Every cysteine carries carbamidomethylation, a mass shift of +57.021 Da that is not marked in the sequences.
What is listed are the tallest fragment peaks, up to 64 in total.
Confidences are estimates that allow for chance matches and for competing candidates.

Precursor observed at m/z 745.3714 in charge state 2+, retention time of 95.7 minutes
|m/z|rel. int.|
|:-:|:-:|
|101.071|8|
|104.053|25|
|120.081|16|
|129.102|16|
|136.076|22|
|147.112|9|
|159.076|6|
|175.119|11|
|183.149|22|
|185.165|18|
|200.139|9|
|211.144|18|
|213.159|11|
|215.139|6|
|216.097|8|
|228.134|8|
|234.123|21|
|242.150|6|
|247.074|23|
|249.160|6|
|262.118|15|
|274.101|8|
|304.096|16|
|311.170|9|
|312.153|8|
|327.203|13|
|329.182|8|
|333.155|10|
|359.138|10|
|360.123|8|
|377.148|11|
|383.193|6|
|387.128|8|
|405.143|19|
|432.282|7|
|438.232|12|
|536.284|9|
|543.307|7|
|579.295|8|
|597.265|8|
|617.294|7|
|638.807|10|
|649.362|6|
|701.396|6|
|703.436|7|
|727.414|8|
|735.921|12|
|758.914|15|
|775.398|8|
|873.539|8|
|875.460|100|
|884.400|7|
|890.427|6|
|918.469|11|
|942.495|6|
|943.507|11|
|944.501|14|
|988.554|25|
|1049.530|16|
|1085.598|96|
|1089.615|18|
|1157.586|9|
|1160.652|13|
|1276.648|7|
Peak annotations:
875.460  y7
1085.598  y9
104.053  M immonium
988.554  y8
247.074  b2
183.149  internal-PL-CO
405.143  b4
211.144  internal-PL
120.081  F immonium
129.102  y1-H2O
304.096  b3
438.232  y7++
377.148  a4
147.112  y1
536.284  y4
200.139  internal-IN-CO
274.101  internal-DGT
597.265  b6-H2O
387.128  b4-H2O
101.071  Q immonium
228.134  internal-IN
543.307  y9++
159.076  internal-GT
649.362  y5
Possible peptides:
1) MDGTPLPEINQFK (0.99)
Chemical formula: C66H104N16O21S
Theoretical neutral mass: 1488.7283 Da
Intensity explained: 54%
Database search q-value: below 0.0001
Precursor neutral mass: 1488.728 Da

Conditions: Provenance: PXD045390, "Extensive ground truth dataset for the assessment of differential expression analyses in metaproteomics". The digesting enzyme was trypsin. Which instrument and fragmentation? Orbitrap Exploris 480 and HCD.